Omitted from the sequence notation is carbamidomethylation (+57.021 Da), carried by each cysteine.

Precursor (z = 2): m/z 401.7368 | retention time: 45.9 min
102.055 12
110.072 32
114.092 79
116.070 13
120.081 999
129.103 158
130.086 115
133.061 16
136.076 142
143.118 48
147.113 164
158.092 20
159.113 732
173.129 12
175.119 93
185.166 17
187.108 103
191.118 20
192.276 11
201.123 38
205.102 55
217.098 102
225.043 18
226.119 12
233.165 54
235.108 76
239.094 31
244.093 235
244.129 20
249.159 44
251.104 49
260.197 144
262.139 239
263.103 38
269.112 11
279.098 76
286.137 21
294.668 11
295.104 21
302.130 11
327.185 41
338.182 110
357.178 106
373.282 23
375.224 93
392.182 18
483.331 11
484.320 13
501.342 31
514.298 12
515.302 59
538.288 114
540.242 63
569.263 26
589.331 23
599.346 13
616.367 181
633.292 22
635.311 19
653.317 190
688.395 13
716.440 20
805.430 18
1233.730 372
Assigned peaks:
ion	m/z
y1-H2O	129.10
y1-NH3	130.09
y1	147.11
a2	159.11
b2	187.11
y2	260.20
int(DQI)	357.18
y3	373.28
y4-H2O	483.33
y4	501.34
y5-NH3	599.35
y5	616.37
Peptide candidates:
  SVDQILK [0.99]
Modified residues: none
Chemical formula: C35H63N9O12
Precursor neutral mass: 801.459 Da
Order not shown by the fragments: S1-V2

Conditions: This one is from Drosophila melanogaster. Experimental condition: strain: w1118; material: sperm from seminal vesicles; time: 7 days old; medium: cornmeal medium. Proteolysis: trypsin. Recorded on Q Exactive.